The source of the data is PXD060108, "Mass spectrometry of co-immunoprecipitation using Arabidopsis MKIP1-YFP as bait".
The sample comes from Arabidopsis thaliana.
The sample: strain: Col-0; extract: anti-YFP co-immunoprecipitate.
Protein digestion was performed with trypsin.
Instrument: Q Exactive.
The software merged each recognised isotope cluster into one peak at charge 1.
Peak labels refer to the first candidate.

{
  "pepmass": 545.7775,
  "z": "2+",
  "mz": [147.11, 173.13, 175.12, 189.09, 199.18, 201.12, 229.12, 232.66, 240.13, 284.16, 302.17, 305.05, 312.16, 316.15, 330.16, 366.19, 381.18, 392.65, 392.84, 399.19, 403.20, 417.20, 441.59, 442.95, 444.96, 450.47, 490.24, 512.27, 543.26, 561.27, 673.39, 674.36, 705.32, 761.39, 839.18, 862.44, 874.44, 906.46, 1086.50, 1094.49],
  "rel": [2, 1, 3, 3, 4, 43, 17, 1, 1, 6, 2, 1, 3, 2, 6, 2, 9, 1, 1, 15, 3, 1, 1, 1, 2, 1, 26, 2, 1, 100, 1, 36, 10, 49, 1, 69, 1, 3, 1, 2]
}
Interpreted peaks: y(1) +R (175.12) | y(4) +NGG (403.20) | y(5) +S (490.24) | y(6) +A (561.27) | y(7) +I (674.36) | y(8) +S (761.39) | y(9) +T (862.44) | b(2) +DI (229.12) | b(3) +T (330.16) | b(4) +S (417.20) | y(6)-H2O (543.26) | b(3)-H2O (312.16) | b(4)-H2O (399.19) | b(5)-H2O (512.27) | a(2) (201.12) | a(3) (302.17) | int. TS (189.09)
Candidate: DITSIASNGGR
Certainty: almost certain, 99%
Molecular formula: C43H75N15O18
Calculated mass: 1089.5415 Da
Error: -0.9 ppm
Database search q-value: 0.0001
Residues the ladder does not order: D1-I2, N8-G10